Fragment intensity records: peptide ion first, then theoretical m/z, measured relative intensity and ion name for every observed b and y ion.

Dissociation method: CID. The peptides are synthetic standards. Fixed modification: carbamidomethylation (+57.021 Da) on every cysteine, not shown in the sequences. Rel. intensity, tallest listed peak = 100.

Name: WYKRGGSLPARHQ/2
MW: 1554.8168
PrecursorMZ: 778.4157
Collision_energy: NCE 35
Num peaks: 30
284.135 3 y2
350.150 4 b2
361.209 1 y6(2+)
374.698 1 b6(2+)
418.214 1 b7(2+)
433.236 1 y8(2+)
440.236 1 y3
478.245 1 b3
511.274 1 y4
539.797 10 y10(2+)
558.801 2 b10(2+)
603.844 7 y11(2+)
608.326 22 y5
634.346 11 b4
636.852 65 b11(2+)
691.367 44 b5
705.381 100 b12(2+)
721.410 2 y6
748.389 11 b6
808.442 2 y7
835.421 2 b7
865.464 5 y8
922.485 31 y9
948.505 9 b8
1045.558 3 b9
1078.586 1 y10
1116.595 6 b10
1206.681 1 y11
1272.696 9 b11
1409.755 1 b12

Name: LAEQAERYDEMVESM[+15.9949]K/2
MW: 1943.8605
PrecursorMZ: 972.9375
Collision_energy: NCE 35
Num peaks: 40
294.148 3 y2
314.171 2 b3
381.180 18 y3
442.230 1 b4
481.241 2 b8(2+)
510.223 15 y4
513.267 4 b5
538.754 1 b9(2+)
603.275 7 b10(2+)
609.291 9 y5
642.309 6 b6
652.286 2 y10(2+)
668.796 11 b11(2+)
716.808 3 y11(2+)
718.330 5 b12(2+)
740.332 21 y6
752.326 2 y12(2+)
782.851 17 b13(2+)
798.410 15 b7
816.356 25 y13(2+)
826.367 12 b14(2+)
869.374 48 y7
880.877 22 y14(2+)
899.885 10 b15(2+)
916.396 19 y15(2+)
961.474 11 b8
984.401 9 y8
1076.501 100 b9
1147.465 9 y9
1205.543 60 b10
1303.566 25 y10
1336.584 46 b11
1432.608 5 y11
1435.652 88 b12
1503.645 1 y12
1564.695 82 b13
1631.704 2 y13
1651.727 20 b14
1760.747 1 y14
1798.762 8 b15

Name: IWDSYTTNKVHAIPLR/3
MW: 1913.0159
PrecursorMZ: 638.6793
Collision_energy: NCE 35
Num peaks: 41
193.132 1 y3(2+)
285.192 2 y5(2+)
288.203 1 y2
300.171 14 b2
353.722 8 y6(2+)
385.256 12 y3
403.256 1 y7(2+)
415.198 7 b3
467.303 2 y8(2+)
498.340 9 y4
502.230 3 b4
524.325 2 y9(2+)
555.267 1 b9(2+)
569.377 16 y5
574.849 10 y10(2+)
604.801 1 b10(2+)
625.372 14 y11(2+)
665.293 3 b5
673.330 6 b11(2+)
706.436 27 y6
706.904 27 y12(2+)
708.849 8 b12(2+)
750.420 56 y13(2+)
765.391 6 b13(2+)
766.341 2 b6
805.504 4 y7
807.934 100 y14(2+)
813.917 1 b14(2+)
867.388 1 b7
870.459 4 b15(2+)
900.973 43 y15(2+)
933.599 1 y8
981.431 1 b8
1047.642 1 y9
1109.526 1 b9
1148.690 1 y10
1208.595 3 b10
1249.738 1 y11
1412.801 1 y12
1416.691 1 b12
1626.828 1 b14

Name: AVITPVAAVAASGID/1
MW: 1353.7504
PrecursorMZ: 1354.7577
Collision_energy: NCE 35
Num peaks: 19
462.219 1 y5
482.297 1 b5
533.257 1 y6
581.366 1 b6
632.325 1 y7
652.403 3 b7
703.362 1 y8
723.440 9 b8
774.399 2 y9
822.508 17 b9
873.468 1 y10
893.545 17 b10
964.583 30 b11
970.520 8 y11
1051.615 27 b12
1071.568 6 y12
1108.636 29 b13
1184.652 1 y13
1221.720 100 b14

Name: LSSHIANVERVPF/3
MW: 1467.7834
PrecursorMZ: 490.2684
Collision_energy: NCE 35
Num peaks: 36
166.086 7 y1
201.123 4 b2
213.111 1 b4(2+)
263.139 46 y2
269.653 1 b5(2+)
288.155 1 b3
305.171 3 b6(2+)
324.179 3 y5(2+)
362.193 18 b7(2+)
362.207 18 y3
373.713 16 y6(2+)
411.727 22 b8(2+)
425.214 4 b4
430.735 8 y7(2+)
466.253 4 y8(2+)
476.248 6 b9(2+)
518.309 24 y4
522.795 2 y9(2+)
538.298 5 b5
554.299 18 b10(2+)
591.325 3 y10(2+)
603.833 100 b11(2+)
609.336 11 b6
634.841 22 y11(2+)
647.351 76 y5
652.359 17 b12(2+)
678.357 41 y12(2+)
723.378 20 b7
746.420 14 y6
822.447 6 b8
860.462 5 y7
931.500 1 y8
951.489 1 b9
1044.584 1 y9
1107.591 1 b10
1206.659 1 b11

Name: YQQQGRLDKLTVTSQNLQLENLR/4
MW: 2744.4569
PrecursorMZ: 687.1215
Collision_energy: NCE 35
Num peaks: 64
201.627 1 y3(2+)
266.148 1 y4(2+)
288.203 3 y2
292.129 3 b2
322.690 4 y5(2+)
373.196 1 b9(3+)
381.188 1 b6(2+)
386.719 5 y6(2+)
402.246 12 y3
420.188 1 b3
437.730 1 b7(2+)
443.261 1 y7(2+)
477.597 1 b12(3+)
495.244 1 b8(2+)
511.279 1 b13(3+)
531.289 44 y4
540.290 2 b14(3+)
548.246 1 b4
559.291 2 b9(2+)
564.312 2 y9(2+)
582.976 5 b15(3+)
586.335 1 y15(3+)
605.268 1 b5
615.833 21 b10(2+)
644.373 72 y5
658.352 1 y11(2+)
662.372 1 y17(3+)
666.357 3 b11(2+)
714.406 1 y18(3+)
715.891 7 b12(2+)
733.413 5 y19(3+)
758.410 1 y13(2+)
761.369 1 b6
766.415 6 b13(2+)
772.431 74 y6
776.099 6 y20(3+)
809.931 5 b14(2+)
818.786 3 y21(3+)
820.094 8 b21(3+)
857.789 14 b22(3+)
861.472 1 y22(3+)
873.960 34 b15(2+)
874.453 34 b7
885.515 10 y7
930.982 100 b16(2+)
936.513 1 y16(2+)
987.524 30 b17(2+)
989.480 3 b8
999.558 6 y8
1051.553 26 b18(2+)
1099.616 1 y19(2+)
1108.095 1 b19(2+)
1117.575 1 b9
1127.617 1 y9
1163.646 1 y20(2+)
1172.616 1 b20(2+)
1214.649 1 y10
1227.675 1 y21(2+)
1229.638 1 b21(2+)
1230.659 1 b10
1315.696 1 y11
1331.707 1 b11
1430.775 1 b12
1531.823 1 b13

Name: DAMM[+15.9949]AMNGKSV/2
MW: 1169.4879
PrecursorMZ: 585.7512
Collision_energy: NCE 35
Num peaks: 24
187.071 4 b2
205.118 12 y2
318.112 11 b3
318.163 11 y6(2+)
333.213 2 y3
390.235 4 y4
427.199 3 y8(2+)
465.147 2 b4
483.696 11 b9(2+)
492.719 25 y9(2+)
504.278 14 y5
527.212 100 b10(2+)
528.238 90 y10(2+)
536.184 46 b5
635.318 1 y6
667.225 8 b6
706.355 3 y7
781.268 3 b7
838.289 4 b8
853.391 14 y8
966.384 36 b9
984.431 3 y9
1053.416 8 b10
1055.468 1 y10

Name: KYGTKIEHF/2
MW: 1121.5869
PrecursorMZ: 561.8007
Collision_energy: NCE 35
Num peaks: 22
166.086 2 y1
273.140 1 y4(2+)
292.166 6 b2
303.145 10 y2
346.211 1 b6(2+)
349.187 1 b3
387.711 1 y6(2+)
410.732 1 b7(2+)
416.222 1 y7(2+)
432.188 7 y3
450.235 2 b4
479.261 100 b8(2+)
497.753 48 y8(2+)
545.272 10 y4
578.330 3 b5
673.367 8 y5
691.414 3 b6
774.414 3 y6
820.456 13 b7
831.436 26 y7
957.515 3 b8
994.499 36 y8

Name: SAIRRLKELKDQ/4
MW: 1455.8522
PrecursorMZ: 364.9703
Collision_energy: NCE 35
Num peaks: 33
147.076 3 y1
159.076 2 b2
195.459 1 b5(3+)
214.634 1 b4(2+)
252.145 1 y4(2+)
254.145 1 y6(3+)
262.103 1 y2
272.160 1 b3
275.852 2 b7(3+)
291.840 1 y7(3+)
292.685 2 b5(2+)
318.866 9 b8(3+)
343.873 1 y8(3+)
349.227 27 b6(2+)
356.561 100 b9(3+)
390.198 6 y3
395.907 1 y9(3+)
399.259 18 b10(3+)
413.275 25 b7(2+)
428.262 17 b4
433.602 21 y10(3+)
437.602 63 b11(3+)
457.281 13 y11(3+)
477.796 6 b8(2+)
503.282 4 y4
515.306 1 y8(2+)
534.338 3 b9(2+)
584.363 1 b5
598.385 3 b10(2+)
632.325 1 y5
655.899 1 b11(2+)
697.447 1 b6
825.542 1 b7